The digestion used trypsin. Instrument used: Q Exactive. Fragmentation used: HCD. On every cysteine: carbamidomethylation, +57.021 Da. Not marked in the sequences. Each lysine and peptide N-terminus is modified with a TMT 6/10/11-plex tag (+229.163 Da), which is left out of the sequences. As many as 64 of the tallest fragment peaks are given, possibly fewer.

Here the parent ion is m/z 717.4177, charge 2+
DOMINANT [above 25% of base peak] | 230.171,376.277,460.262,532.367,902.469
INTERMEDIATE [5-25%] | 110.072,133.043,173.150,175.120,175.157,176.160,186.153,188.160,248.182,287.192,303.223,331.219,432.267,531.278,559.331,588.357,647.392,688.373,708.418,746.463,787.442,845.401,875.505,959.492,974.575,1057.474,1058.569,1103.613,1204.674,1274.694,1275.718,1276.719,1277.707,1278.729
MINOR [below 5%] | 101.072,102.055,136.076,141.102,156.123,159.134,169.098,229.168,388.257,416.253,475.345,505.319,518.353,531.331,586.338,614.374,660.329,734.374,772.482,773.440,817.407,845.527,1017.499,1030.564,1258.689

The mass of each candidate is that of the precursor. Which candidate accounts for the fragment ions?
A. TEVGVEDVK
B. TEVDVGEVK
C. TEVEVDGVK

C

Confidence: 99%
Fragment ions:
mz,ion
230.171,tag ion
376.277,y1
532.367,y3
902.469,b6
460.262,b2
688.373,b4
559.331,b3
331.219,b1
647.392,y4
746.463,y5
875.505,y6
787.442,b5
974.575,y7
959.492,b7
303.223,a1
432.267,a2
1058.569,b8
708.418,prec-H2O++
1103.613,y8
531.331,a3
475.345,y2
1030.564,a8
102.055,E immonium